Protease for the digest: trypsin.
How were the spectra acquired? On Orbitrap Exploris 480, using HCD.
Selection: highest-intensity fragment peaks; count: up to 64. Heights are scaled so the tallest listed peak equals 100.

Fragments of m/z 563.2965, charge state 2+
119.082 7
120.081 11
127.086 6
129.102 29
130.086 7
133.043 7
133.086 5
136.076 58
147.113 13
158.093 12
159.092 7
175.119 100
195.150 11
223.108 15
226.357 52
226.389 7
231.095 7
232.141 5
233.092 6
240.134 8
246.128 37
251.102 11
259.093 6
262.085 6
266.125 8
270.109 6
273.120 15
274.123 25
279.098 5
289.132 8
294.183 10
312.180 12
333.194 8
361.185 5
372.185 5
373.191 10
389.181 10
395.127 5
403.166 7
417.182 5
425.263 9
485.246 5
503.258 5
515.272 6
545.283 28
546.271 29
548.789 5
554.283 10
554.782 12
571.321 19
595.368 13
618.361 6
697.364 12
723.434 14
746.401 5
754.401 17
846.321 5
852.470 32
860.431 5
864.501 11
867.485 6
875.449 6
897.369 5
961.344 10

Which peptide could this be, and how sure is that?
{"C(+57.02)LEQGLIHR": 0.99}

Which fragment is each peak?
a1	133.043
y1-NH3	158.093
y1	175.119
a2	246.128
b2	274.123
y2	312.180
b3	403.166
y3	425.263
parent-NH3²⁺	554.782
y5	595.368
y6	723.434
y7	852.470

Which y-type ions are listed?
y1, y2, y3, y5, y6 and y7.